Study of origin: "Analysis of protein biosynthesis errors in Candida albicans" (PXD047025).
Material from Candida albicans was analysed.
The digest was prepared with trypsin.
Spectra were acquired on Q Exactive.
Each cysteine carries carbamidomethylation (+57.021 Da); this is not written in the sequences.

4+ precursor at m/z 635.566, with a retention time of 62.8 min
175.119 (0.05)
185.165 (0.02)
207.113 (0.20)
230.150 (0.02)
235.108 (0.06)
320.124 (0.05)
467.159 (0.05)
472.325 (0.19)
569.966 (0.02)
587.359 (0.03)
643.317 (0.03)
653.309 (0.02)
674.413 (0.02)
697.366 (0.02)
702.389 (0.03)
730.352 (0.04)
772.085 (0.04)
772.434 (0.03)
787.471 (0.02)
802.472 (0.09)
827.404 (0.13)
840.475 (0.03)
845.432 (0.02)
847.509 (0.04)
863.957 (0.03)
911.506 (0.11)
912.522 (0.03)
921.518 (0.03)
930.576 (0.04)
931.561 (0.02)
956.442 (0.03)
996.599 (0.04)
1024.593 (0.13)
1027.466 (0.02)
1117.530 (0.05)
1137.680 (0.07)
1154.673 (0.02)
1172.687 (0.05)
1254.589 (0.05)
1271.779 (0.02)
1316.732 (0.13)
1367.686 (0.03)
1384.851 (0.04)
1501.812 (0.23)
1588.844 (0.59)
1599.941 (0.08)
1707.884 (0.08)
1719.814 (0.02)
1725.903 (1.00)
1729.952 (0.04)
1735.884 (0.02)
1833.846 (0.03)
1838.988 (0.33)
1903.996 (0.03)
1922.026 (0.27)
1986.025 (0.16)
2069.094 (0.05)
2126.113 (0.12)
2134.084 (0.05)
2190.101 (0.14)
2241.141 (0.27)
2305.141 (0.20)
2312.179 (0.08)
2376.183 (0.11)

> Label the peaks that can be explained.
1725.903 [y15], 1588.844 [y14], 1838.988 [y16], 1922.026 [y17-CH4SO], 2241.141 [y20-CH4SO], 1501.812 [y13], 2305.141 [y20], 207.113 [a2], 472.325 [y4], 1986.025 [y17], 2190.101 [y19], 1316.732 [y11], 2126.113 [y19-CH4SO], 2376.183 [y21], 2312.179 [y21-CH4SO], 1707.884 [y15-H2O], 235.108 [b2], 320.124 [int. DGF], 2069.094 [y18-CH4SO], 1117.530 [b20-H2O++], 467.159 [int. DGFM(+15.99)], 175.119 [y1], 847.509 [y7]

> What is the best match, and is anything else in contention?
  YADGFM(+15.99)IHSGQPTRDFIDIAIR 99%